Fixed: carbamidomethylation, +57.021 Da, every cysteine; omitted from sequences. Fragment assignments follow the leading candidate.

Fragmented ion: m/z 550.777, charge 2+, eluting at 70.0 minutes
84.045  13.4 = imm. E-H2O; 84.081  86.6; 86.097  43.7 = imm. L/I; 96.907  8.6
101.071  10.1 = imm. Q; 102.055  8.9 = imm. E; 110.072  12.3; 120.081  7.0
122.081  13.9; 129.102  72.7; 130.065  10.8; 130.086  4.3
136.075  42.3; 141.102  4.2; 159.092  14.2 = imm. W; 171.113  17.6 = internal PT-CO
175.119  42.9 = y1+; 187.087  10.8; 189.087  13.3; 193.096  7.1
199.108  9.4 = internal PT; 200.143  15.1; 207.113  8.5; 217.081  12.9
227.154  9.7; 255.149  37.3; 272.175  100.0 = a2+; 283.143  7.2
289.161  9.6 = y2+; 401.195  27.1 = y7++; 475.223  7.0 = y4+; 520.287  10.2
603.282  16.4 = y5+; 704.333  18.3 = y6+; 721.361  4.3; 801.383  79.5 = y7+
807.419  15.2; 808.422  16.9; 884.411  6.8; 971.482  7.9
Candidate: WIPTQGENR 0.99
Modifications: none
Molecular formula: C48H73N15O15
Calculated monoisotopic mass: 1099.5411 Da
Share of listed intensity explained: 48%
Cleavages seen: 6 of 8
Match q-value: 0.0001
Measured neutral mass: 1099.539 Da
Order not fixed by the main ion series: W1-I2, G6-E7

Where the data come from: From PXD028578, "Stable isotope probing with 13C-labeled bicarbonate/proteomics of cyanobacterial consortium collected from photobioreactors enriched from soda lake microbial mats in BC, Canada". Sample details: organism: cyanobacterial consortium (Candidatus Phormidium alkaliphilum with heterotrophic bacteria); material: cell pellet; treatment: 13C-bicarbonate (2% 13C); setting: stirred photobioreactor, 16:8 h light:dark. The digest was prepared with trypsin. Mass spectrometer: Q Exactive. Fragmentation method: HCD.